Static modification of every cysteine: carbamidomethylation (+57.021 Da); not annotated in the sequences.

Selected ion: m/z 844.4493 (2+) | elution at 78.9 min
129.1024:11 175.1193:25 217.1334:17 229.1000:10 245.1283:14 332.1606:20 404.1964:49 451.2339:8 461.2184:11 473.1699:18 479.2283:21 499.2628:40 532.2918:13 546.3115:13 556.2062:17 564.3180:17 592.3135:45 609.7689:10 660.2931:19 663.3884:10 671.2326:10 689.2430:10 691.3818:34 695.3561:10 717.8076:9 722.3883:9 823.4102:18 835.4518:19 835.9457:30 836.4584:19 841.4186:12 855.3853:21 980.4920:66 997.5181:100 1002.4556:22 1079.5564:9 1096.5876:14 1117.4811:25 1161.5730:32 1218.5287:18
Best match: PFSFLVPPQESQRR
Estimated confidence: very high
Lower-ranked matches: nothing close
Modified residues: none | Theoretical neutral mass: 1686.8842 Da | Error: -0.1 ppm | Bond coverage: 7 of 13 | Observed mass: 1686.884 Da | Stretches of unproven order: P1-F2, P7-E10, S11-R13
Marked peaks:
y1: 175.1193
a2: 217.1334
b2: 245.1283
b3: 332.1606
a4: 451.2339
b4-18: 461.2184
b4: 479.2283
y8^2+: 499.2628
y4: 546.3115
a5: 564.3180
b5: 592.3135
a6: 663.3884
b6: 691.3818
y12^2+: 722.3883
p-18^2+: 835.4518
y8-17: 980.4920
y8: 997.5181
y9-17: 1079.5564
y9: 1096.5876

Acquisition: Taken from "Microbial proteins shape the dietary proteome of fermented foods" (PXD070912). The sample: material: tempeh; extract: SDS lysate, S-Trap tryptic peptides. For digestion, trypsin was used. The measurements used Orbitrap Exploris 480 as the mass spectrometer and HCD for fragmentation.